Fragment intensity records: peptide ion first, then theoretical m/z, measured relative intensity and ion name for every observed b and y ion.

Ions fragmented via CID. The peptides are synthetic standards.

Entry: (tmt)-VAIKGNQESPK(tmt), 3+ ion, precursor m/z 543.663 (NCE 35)
237.168;60 = y2²⁺
280.684;20 = y3²⁺
321.231;30 = b4²⁺
329.239;10 = b1
345.205;30 = y4²⁺
349.742;20 = b5²⁺
376.276;400 = y1
400.276;80 = b2
406.763;70 = b6²⁺
409.234;60 = y5²⁺
466.256;150 = y6²⁺
470.793;200 = b7²⁺
473.328;699 = y2
494.767;110 = y7²⁺
513.360;340 = b3
535.314;999 = b8²⁺
560.361;430 = y3
578.830;200 = b9²⁺
627.356;80 = b10²⁺
641.455;80 = b4
650.875;20 = y10²⁺
689.403;340 = y4
698.476;50 = b5
812.519;40 = b6
817.462;70 = y5
931.505;40 = y6
940.578;20 = b7
988.526;20 = y7

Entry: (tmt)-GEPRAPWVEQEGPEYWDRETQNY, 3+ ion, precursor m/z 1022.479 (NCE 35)
335.198;20 = b4²⁺
370.716;40 = b5²⁺
416.234;330 = b2
512.282;70 = b7²⁺
513.287;50 = b3
525.230;30 = y4
561.817;90 = b8²⁺
626.338;300 = b9²⁺
654.273;30 = y5
669.388;50 = b4
690.367;250 = b10²⁺
702.297;10 = y10²⁺
740.425;160 = b5
750.823;30 = y11²⁺
754.888;599 = b11²⁺
779.334;30 = y12²⁺
783.399;270 = b12²⁺
810.374;709 = y6
831.925;50 = b13²⁺
837.478;40 = b6
843.855;50 = y13²⁺
896.447;529 = b14²⁺
907.884;90 = y14²⁺
925.401;230 = y7
972.406;120 = y15²⁺
977.978;270 = b15²⁺
1023.557;20 = b7
1071.018;160 = b16²⁺
1111.480;150 = y8
1114.980;20 = y17²⁺
1122.626;100 = b8
1128.532;979 = b17²⁺
1163.506;40 = y18²⁺
1199.025;30 = y19²⁺
1206.582;50 = b18²⁺
1251.668;90 = b9
1271.103;30 = b19²⁺
1274.544;170 = y9
1321.627;50 = b20²⁺
1325.601;999 = y21²⁺
1379.727;60 = b10
1385.657;50 = b21²⁺
1390.123;10 = y22²⁺
1403.586;20 = y10
1442.678;30 = b22²⁺
1500.639;100 = y11
1508.770;60 = b11
1557.661;230 = y12
1565.791;40 = b12
1686.703;30 = y13
1814.762;50 = y14
1943.804;10 = y15

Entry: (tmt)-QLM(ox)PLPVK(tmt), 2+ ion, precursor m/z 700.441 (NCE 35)
343.244;80 = y4²⁺
358.229;533 = b1
376.276;453 = y1
465.288;27 = y6²⁺
471.313;586 = b2
475.344;53 = y2
521.830;13 = y7²⁺
572.397;972 = y3
618.348;679 = b3
685.481;120 = y4
715.401;13 = b4
782.534;999 = y5
828.485;240 = b5
925.538;27 = b6
929.569;107 = y6
1024.606;67 = b7
1042.653;107 = y7